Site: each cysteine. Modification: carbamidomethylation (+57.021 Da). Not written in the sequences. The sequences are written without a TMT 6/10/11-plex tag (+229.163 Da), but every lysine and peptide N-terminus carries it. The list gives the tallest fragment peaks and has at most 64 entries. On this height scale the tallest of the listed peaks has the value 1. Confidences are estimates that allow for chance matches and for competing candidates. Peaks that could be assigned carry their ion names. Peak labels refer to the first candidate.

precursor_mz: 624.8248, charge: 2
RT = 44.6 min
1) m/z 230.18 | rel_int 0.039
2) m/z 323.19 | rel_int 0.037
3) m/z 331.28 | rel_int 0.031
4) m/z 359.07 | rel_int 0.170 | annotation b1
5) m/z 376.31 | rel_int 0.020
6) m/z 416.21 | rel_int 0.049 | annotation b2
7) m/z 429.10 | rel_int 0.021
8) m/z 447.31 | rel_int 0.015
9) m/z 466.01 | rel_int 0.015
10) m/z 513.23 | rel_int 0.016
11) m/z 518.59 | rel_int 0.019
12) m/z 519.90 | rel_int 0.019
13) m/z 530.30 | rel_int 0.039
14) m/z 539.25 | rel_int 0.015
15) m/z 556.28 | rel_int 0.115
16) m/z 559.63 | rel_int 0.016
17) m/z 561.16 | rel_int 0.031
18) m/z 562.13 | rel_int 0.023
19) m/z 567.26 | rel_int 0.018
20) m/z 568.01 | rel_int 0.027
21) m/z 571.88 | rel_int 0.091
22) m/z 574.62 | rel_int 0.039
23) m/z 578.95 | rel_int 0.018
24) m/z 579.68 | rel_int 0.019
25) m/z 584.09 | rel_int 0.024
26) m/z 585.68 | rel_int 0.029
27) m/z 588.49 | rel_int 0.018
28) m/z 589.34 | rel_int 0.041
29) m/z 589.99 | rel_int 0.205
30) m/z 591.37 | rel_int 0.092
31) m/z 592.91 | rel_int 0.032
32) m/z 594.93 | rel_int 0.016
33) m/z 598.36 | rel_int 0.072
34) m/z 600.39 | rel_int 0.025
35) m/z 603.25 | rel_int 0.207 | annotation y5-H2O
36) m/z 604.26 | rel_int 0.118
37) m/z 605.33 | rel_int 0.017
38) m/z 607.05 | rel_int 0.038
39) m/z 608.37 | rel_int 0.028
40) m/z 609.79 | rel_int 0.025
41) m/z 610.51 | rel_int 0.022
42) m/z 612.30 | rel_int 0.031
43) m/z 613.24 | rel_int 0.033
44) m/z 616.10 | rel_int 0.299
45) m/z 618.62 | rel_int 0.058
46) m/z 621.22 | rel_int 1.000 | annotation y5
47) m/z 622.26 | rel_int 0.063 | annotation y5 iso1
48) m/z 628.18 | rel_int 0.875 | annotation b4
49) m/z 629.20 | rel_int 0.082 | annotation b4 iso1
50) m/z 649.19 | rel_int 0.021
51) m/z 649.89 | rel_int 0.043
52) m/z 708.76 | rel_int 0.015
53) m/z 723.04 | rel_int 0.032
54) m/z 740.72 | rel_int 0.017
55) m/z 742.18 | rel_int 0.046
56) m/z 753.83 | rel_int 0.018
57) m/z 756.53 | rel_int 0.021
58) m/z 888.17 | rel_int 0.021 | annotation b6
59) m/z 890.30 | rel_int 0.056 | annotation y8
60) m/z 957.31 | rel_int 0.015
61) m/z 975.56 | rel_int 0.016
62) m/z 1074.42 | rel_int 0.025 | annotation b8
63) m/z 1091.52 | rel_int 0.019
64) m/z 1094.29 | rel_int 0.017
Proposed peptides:
- EGPDPYSVR	almost certain
PTMs: only the fixed ones
Error: +0.1 ppm
Explained intensity: 54%
Backbone bonds with an ion: 5 of 8
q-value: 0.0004
Protein: Zinc finger and BTB domain containing 47 (Zbtb47, E9PZ11)
Species: Mus musculus
Observed mass: 1247.635 Da
Order taken from the database: P3-D4, P5-Y6, S7-V8

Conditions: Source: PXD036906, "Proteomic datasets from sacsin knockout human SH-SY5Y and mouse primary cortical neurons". Organism(s): Mus musculus. Digestion protease: trypsin. MS/MS fragmentation: CID. Expect fragment mass errors of up to 0.5 m/z.